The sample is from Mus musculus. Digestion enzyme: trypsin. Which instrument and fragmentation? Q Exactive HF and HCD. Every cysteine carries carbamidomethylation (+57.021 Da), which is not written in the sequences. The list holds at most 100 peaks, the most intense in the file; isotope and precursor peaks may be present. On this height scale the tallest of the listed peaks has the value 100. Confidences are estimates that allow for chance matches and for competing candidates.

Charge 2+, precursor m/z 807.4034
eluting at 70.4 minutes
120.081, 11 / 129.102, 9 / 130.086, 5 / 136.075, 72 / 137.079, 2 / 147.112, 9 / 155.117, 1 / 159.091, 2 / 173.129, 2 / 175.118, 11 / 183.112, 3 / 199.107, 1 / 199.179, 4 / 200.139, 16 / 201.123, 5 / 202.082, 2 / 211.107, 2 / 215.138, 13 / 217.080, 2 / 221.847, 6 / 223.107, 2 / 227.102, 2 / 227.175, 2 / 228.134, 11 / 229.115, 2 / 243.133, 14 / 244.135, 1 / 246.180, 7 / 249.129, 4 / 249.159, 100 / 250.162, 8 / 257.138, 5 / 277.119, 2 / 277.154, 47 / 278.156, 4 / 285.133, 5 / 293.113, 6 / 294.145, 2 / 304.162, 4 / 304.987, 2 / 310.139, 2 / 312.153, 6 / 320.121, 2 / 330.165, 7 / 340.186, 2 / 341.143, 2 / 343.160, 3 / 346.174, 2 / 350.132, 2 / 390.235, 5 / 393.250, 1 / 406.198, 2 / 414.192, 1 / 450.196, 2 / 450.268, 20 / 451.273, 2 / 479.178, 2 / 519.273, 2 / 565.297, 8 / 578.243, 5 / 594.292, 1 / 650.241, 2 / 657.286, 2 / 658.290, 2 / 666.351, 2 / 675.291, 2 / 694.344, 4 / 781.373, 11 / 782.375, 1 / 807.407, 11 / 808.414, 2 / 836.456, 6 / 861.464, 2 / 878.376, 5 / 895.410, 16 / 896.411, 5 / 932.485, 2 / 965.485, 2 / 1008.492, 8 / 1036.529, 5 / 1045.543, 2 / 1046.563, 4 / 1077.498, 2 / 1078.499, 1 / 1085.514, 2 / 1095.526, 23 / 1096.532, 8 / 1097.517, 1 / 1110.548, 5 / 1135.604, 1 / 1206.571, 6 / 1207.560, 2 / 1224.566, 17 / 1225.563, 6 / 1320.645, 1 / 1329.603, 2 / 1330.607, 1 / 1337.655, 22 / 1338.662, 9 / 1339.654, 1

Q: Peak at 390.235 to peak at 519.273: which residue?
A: It works out to 129.038, which fits glutamate (E) (residue mass 129.043).

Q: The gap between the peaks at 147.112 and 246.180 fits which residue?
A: The residue matching the gap of 99.068 is valine (V), residue mass 99.068.

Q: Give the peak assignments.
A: 147.112 = y1 +K, 246.180 = y2 +V, 393.250 = y3 +F, 450.268 = y4 +G, 565.297 = y5 +D, 694.344 = y6 +E, 781.373 = y7 +S, 895.410 = y8 +N, 1008.492 = y9 +L, 1095.526 = y10 +S, 1224.566 = y11 +E, 1337.655 = y12 +L, 277.154 = b2 +YI, 390.235 = b3 +L, 519.273 = b4 +E, 129.102 = y1-H2O, 130.086 = y1-NH3, 878.376 = y8-NH3, 1077.498 = y10-H2O, 1206.571 = y11-H2O, 1207.560 = y11-NH3, 1320.645 = y12-NH3, 249.159 = a2, 807.407 = prec(2+), 173.129 = SL-CO internal, 183.112 = SL-H2O internal, 199.179 = IL-CO internal, 200.139 = LN-CO internal, 201.123 = SL internal, 202.082 = NS internal, 215.138 = LE-CO internal, 217.080 = ES internal, 227.175 = IL internal, 228.134 = LN internal, 243.133 = LE internal, 304.162 = GFV internal, 312.153 = LES-H2O internal, 320.121 = DGF internal, 330.165 = LES internal, 120.081 = F immonium, 136.075 = Y immonium, 137.079 = Y immonium 13C, 244.135 = LE internal 13C, 250.162 = a2 13C, 278.156 = b2 13C, 451.273 = y4 13C, 782.375 = y7 13C, 896.411 = y8 13C, 1078.499 = y10-H2O 13C, 1096.532 = y10 13C, 1225.563 = y11 13C, 1338.662 = y12 13C, 1339.654 = y12 13C2

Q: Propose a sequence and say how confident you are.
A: YILESLNSEDGFVK
P(correct): 0.99
Other candidates: none

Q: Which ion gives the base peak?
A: The peak at m/z 249.159 is a2: the first 2 residues (YI), charge 1+, minus CO.

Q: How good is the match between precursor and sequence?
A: Using the theoretical m/z of 807.4065, one obtains an error of -3.8 ppm.

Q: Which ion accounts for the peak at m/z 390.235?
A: For m/z 390.235, the assignment is b3: the first 3 residues (YIL), charge 1+.

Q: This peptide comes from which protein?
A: Serine/threonine-protein kinase ATR (Atr, Q9JKK8), residues 830 to 843.